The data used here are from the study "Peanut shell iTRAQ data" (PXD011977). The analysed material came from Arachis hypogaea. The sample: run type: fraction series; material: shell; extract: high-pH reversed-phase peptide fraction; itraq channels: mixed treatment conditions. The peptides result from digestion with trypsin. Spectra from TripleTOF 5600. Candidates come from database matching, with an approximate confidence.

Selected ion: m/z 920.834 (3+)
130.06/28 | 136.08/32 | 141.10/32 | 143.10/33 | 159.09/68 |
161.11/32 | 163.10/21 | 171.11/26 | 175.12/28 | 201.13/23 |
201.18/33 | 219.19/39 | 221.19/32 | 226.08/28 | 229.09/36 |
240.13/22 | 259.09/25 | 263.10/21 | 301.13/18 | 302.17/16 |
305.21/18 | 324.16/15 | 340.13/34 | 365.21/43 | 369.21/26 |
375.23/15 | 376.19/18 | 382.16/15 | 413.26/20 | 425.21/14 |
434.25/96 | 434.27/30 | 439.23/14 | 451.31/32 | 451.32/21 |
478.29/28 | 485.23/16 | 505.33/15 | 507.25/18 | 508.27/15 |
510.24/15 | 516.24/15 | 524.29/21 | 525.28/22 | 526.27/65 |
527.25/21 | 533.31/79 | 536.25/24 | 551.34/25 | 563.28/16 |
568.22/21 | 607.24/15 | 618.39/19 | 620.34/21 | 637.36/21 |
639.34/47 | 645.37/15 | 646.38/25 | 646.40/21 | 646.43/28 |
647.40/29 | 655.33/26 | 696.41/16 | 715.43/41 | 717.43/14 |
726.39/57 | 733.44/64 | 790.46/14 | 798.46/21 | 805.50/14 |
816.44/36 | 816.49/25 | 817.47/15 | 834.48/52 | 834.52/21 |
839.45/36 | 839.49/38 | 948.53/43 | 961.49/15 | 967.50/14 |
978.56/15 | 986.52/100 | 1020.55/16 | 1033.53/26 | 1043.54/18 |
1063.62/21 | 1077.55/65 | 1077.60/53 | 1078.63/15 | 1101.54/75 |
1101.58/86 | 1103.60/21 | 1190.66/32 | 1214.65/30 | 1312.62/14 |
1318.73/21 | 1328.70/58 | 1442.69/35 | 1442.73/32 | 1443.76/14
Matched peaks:
  136.08 imm. Y
  159.09 imm. W
  175.12 y(1)
  302.17 int. IST
  305.21 cleaved tag
  376.19 int. IDF
  439.23 y(3)
  505.33 a(2)
  526.27 y(4)
  639.34 y(5)
  646.40 b(3)
  715.43 b(4)-H2O
  726.39 y(6)
  733.44 b(4)
  816.49 b(5)-H2O
  834.48 b(5)
  839.45 y(7)
  986.52 y(8)
  1020.55 b(6)
  1077.60 b(7)
  1101.54 y(9)
  1190.66 b(8)
  1214.65 y(10)
  1318.73 b(9)
  1328.70 y(11)
  1442.73 y(12)
Peptide: [iTRAQ8plex]-EVISTWGLQNNIDFLSLSYTR [90%]
Calculated monoisotopic mass: 2759.4437 Da | Matched intensity: 35% | Backbone bonds with an ion: 17 of 20 | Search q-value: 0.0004 | Order not fixed by the main ion series: E1-I3, Y19-T20